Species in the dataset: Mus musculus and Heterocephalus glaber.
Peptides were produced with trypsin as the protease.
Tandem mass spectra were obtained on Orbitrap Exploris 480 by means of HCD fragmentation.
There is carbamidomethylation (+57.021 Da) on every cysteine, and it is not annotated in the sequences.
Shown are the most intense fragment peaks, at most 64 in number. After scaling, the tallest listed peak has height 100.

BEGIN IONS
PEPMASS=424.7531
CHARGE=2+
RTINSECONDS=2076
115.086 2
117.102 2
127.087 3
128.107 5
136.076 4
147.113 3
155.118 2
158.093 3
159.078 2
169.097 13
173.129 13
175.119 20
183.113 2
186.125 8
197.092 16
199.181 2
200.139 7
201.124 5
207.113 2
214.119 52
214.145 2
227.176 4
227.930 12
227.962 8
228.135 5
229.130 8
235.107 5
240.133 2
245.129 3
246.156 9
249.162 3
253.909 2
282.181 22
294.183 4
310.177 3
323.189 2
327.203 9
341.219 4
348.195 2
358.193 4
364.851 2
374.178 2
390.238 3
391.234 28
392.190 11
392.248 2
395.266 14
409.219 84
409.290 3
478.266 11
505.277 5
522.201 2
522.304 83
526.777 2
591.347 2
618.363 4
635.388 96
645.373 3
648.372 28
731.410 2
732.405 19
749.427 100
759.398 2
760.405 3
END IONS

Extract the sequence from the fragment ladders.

Since the precursor at m/z 424.7531 has charge 2+, its neutral mass is 847.492 Da.

y series from the C-terminal end, starting value H2O + H+ (19.018):
y1 175.119: +156.101 = R
y2 246.156: +71.037 = A
y3 409.219: +163.063 = Y
y4 522.304: +113.085 = L/I
y5 635.388: +113.084 = L/I
y6 749.427: +114.039 = N
How far from the last y ion to MH+? 99.07 = V

b series, reading in from the N-terminus, initial value a proton (1.007):
b2 214.119: +213.112 = possibly G + R, or N + V
b3 327.203: +113.084 = L/I

This spectrum was matched to VNLLYAR, which has a computed mass of 847.492 Da. The ladders do not distinguish L from I.

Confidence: 99%
Peak labels:
y1	175.119
y2	246.156
y3	409.219
y4	522.304
y5	635.388
y6	749.427
b2	214.119
b3	327.203
y1-17	158.093
y2-17	229.130
y3-17	392.190
y4-17	505.277
y5-17	618.363
y6-17	732.405
b2-17	197.092
b3-17	310.177
a2	186.125
LL-28 internal	199.181
NL-28 internal	200.139
YA-28 internal	207.113
LL internal	227.176
NL internal	228.135
YA internal	235.107
NLL internal	341.219
LYA internal	348.195
LLY internal	390.238
imm Y	136.076
Looks chimeric with: VTGLSPFK/2 at m/z 424.75, with y1 147.113, b2 201.124, y2 294.183, y3 391.234, y4 478.266, y5 591.347, y6 648.372